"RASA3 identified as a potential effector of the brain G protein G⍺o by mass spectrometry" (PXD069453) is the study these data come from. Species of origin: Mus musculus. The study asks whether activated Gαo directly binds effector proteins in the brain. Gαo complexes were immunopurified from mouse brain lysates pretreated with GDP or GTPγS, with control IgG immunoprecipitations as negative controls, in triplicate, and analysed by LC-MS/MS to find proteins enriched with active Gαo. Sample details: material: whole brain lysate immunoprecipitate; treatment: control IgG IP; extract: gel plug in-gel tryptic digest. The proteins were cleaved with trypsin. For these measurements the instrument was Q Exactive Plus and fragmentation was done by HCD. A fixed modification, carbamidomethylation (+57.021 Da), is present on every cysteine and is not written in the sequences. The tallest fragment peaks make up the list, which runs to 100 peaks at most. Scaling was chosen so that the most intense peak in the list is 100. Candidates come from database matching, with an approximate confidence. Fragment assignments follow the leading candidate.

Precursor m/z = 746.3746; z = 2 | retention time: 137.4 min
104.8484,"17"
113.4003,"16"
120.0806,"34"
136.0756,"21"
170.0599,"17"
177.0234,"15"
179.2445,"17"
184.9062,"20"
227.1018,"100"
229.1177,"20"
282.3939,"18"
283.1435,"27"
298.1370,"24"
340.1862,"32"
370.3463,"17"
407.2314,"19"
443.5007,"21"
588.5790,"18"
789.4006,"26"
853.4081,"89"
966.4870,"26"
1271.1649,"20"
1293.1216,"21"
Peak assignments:
ion	m/z
y3	407.2314
y7	853.4081
y8	966.4870
b2	229.1177
int(APE)	298.1370
int(PEL)	340.1862
imm F	120.0806
First choice: LDAPELPDFSM(ox)LK
P(correct): 90%
Competing matches: -
Modified residues: oxidation on M11
Elemental formula: C67H106N14O22S
Monoisotopic mass: 1490.7327 Da
Backbone bonds with an ion: 4 of 12
Protein: Vacuolar protein sorting-associated protein 33B (Vps33b, P59016)